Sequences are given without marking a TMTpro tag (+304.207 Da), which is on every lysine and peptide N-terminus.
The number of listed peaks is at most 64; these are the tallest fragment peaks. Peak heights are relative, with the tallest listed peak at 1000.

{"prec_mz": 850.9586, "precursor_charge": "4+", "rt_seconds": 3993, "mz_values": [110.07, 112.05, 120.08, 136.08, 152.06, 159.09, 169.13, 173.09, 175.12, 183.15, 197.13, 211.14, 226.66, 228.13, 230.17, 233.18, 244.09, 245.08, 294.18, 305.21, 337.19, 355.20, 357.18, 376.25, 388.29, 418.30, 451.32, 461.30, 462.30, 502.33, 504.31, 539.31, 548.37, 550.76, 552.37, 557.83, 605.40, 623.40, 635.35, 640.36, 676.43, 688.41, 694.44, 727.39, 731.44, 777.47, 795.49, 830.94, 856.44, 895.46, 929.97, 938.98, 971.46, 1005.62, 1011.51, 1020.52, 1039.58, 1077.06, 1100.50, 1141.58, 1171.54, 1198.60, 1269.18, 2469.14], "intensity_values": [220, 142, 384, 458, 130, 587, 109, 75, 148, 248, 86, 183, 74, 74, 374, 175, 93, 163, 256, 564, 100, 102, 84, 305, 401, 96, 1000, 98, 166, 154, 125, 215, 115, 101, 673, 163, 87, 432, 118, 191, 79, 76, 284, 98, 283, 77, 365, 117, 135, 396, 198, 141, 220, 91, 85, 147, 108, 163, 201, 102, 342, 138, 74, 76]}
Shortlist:
1. AYTSEDEAWKSYLENPLTAATK	high
Elemental formula: C135[13C]21H241N29[15N]6O48
Error: +1.0 ppm
Cleavages seen: 19 of 21
Protein: Grainyhead-like protein 2 homolog (GRHL2, Q6ISB3)
Neutral mass: 3399.805 Da
Residues whose order the peaks leave open: W9-K10, P16-L17
Annotation: y1 at 451.32, y2 at 552.37, y3 at 623.40, y4 at 694.44, y5 at 795.49, y7 at 1005.62, b1 at 376.25, b2 at 539.31, b3 at 640.36, b4 at 727.39, b5 at 856.44, b6 at 971.46, b7 at 1100.50, b8 at 1171.54, b10^2 at 895.46, b11^2 at 938.98, b12^2 at 1020.52, b13^2 at 1077.06, b14^2 at 1141.58, b15^2 at 1198.60, y3-18 at 605.40, y4-18 at 676.43, y5-18 at 777.47, b11-18^2 at 929.97, b12-18^2 at 1011.51, int(TA) at 173.09, int(PL-28) at 183.15, int(PL) at 211.14, int(EN) at 244.09, int(ED) at 245.08, int(LEN) at 357.18, imm(Y) at 136.08, imm(W) at 159.09, intact tag at 305.21

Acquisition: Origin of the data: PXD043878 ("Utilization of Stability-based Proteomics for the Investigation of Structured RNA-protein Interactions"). The biological material was derived from Homo sapiens. The sample: strain: LNCaP; material: nuclear lysate. The proteins underwent trypsin digestion. Instrument = Orbitrap Exploris 480; fragmentation = HCD.